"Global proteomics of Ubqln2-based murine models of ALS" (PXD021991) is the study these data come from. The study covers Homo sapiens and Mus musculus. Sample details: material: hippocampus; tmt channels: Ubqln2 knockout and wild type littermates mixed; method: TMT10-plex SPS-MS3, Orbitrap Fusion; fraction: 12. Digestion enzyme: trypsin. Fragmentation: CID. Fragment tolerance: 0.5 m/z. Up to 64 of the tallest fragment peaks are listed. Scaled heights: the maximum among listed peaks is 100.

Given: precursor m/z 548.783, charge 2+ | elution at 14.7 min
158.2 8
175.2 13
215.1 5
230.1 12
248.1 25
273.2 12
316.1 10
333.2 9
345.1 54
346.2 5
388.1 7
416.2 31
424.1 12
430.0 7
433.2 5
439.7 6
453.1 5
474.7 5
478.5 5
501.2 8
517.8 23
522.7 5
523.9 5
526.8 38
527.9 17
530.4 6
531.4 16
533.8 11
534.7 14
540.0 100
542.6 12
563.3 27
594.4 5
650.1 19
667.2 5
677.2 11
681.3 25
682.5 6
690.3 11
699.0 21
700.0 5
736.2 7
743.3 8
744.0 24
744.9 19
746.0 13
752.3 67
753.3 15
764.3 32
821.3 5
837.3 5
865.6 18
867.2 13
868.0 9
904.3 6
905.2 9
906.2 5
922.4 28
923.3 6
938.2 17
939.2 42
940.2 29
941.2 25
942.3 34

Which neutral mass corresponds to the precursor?
Neutral mass = 2 × (m/z − 1.00728) = 1095.551 Da.

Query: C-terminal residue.
Arginine, i.e. R.

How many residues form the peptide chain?
8 residues in total.

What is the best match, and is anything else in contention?
1) [TMT6plex]-DAFSNTGR [99%]

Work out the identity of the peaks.
precursor-H2O^2	540.0
y7	752.3
b1	345.1
b5	764.3
b2	416.2
b7	922.4
b3	563.3
y6	681.3
y7 13C	753.3
y3-NH3	316.1
y3	333.2
a2	388.1
b7 13C	923.3

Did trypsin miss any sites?
Missed sites: 0.

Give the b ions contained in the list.
b1, b2, b3, b5 and b7.

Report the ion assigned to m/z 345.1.
The m/z 345.1 peak is b1, meaning the first residue (D), charge 1+.

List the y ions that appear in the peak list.
y3, y6 and y7.